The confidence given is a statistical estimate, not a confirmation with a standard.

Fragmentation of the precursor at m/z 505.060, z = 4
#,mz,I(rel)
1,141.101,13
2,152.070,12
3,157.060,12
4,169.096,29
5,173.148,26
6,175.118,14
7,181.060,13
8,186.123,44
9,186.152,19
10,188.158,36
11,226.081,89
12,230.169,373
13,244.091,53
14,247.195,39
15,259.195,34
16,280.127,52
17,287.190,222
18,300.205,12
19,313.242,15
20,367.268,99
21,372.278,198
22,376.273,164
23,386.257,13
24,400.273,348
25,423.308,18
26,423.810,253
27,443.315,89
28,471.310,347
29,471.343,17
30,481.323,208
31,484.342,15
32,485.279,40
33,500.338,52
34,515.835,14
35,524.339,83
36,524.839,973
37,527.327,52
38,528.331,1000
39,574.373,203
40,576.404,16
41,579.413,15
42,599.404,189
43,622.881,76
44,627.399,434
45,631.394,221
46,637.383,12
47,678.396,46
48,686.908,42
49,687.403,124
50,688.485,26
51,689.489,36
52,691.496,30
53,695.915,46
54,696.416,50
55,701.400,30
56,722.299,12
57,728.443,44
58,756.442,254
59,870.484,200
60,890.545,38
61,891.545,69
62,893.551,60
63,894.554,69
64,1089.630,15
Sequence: [+229.1629]-GLAGVENVSDLK[+229.1629]K[+229.1629], probability 99%
Molecular formula: C81[13C]12H160N19[15N]3O26; Calculated mass: 2016.2188 Da; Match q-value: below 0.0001; From protein: Glycogen phosphorylase, muscle form (Pygm, P09812); Residues: 18-30; Species: Rattus norvegicus; Observed mass: 2016.211 Da; Order taken from the database: none
Ions assigned: 376.273: y1 +K[+229.1629], 367.268: y2++ +K[+229.1629], 423.810: y3++ +L, 481.323: y4++ +D, 524.839: y5++ +S, 574.373: y6++ +V, 631.394: y7++ +N, 695.915: y8++ +E, 287.190: b1 +[+229.1629]-G, 400.273: b2 +L, 471.310: b3 +A, 528.331: b4 +G, 627.399: b5 +V, 756.442: b6 +E, 870.484: b7 +N, 515.835: y5-H2O++, 622.881: y7-NH3++, 686.908: y8-H2O++, 687.403: y8-NH3++, 259.195: a1, 372.278: a2, 443.315: a3, 500.338: a4, 599.404: a5, 728.443: a6, 226.081: internal-EN-H2O, 244.091: internal-EN, 471.343: internal-LK[+229.1629], 230.169: tag ion, 696.416: y8++ 13C

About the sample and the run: Species in the dataset: Mus musculus and Rattus norvegicus. The protein sample was treated with trypsin for digestion. Source instrument: Q Exactive HF.